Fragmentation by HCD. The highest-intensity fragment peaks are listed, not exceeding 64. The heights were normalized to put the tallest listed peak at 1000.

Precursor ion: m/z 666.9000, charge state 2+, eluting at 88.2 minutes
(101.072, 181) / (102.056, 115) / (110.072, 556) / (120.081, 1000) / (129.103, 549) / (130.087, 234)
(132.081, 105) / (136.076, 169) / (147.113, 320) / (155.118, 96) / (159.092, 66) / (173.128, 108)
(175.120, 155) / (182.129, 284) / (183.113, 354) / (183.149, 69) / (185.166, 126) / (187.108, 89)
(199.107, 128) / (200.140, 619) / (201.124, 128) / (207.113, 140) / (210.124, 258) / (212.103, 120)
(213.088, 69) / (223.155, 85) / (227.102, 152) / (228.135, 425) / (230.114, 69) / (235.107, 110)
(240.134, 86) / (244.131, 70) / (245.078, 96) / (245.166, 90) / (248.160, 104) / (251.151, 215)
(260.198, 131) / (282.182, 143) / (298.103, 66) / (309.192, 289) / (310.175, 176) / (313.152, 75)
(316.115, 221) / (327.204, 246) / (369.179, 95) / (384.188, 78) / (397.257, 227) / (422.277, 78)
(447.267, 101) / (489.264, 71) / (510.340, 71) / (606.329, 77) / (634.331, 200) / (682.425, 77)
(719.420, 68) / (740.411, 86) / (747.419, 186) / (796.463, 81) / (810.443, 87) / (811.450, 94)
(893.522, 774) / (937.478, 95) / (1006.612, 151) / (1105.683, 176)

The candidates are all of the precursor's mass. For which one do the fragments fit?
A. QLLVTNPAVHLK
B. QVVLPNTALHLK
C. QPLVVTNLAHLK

Choice B (QVVLPNTALHLK). Compare the matched b and y ions: 3 for A, 12 for B and 4 for C.

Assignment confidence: 0.90
Identified fragments:
y1	147.11
y2	260.20
y3	397.26
y4	510.34
y6	682.43
y7	796.46
y8	893.52
y8²⁺	447.27
y9	1006.61
y10	1105.68
b2	228.14
b3	327.20
y1-H2O	129.10
y1-NH3	130.09
b2-H2O	210.12
b3-H2O	309.19
b3-NH3	310.18
b4-H2O	422.28
a1	101.07
a2	200.14
int(PN)	212.10
int(LH-CO)	223.16
int(LH)	251.15
int(PNT)	313.15
int(PNTA)	384.19
int(PNTALH)	634.33
imm(H)	110.07